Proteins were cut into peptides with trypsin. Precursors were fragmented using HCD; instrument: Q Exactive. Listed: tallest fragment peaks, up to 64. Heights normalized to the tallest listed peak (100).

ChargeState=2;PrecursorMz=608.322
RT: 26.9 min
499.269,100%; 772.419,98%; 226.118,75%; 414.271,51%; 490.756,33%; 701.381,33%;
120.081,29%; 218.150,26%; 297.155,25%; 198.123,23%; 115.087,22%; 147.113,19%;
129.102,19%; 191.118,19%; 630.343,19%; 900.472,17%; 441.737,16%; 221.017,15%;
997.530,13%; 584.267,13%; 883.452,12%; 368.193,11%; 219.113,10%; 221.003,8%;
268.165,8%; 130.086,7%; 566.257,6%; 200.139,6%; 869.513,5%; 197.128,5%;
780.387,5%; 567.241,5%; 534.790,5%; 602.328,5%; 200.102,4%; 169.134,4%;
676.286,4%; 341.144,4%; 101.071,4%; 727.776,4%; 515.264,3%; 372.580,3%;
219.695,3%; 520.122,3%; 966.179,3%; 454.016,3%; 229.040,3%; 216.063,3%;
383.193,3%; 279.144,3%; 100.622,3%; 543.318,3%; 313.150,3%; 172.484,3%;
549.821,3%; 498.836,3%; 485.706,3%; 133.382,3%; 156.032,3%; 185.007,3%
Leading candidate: FAPQAASEPVAK
Certainty: almost certain
Chemical formula: C55H86N14O17
Monoisotopic mass: 1214.6295 Da
Matched intensity: 84%
Cleavages seen: 10 of 11
Precursor neutral mass: 1214.629 Da
Residues whose order the peaks leave open: P9-V10
Annotation:
147.113 → y1 +K
218.150 → y2 +A
414.271 → y4 +PV
543.318 → y5 +E
630.343 → y6 +S
701.381 → y7 +A
772.419 → y8 +A
900.472 → y9 +Q
997.530 → y10 +P
499.269 → y10++
534.790 → y11++ +A
219.113 → b2 +FA
515.264 → b5 +PQA
129.102 → y1-H2O
130.086 → y1-NH3
200.139 → y2-H2O
883.452 → y9-NH3
441.737 → y9-H2O++
490.756 → y10-NH3++
191.118 → a2
169.134 → int. PV-CO
197.128 → int. PV
198.123 → int. PQ-CO
200.102 → int. QA
226.118 → int. PQ
268.165 → int. PVA
297.155 → int. APQ
368.193 → int. APQA
584.267 → int. PQAASE
101.071 → Q immonium
120.081 → F immonium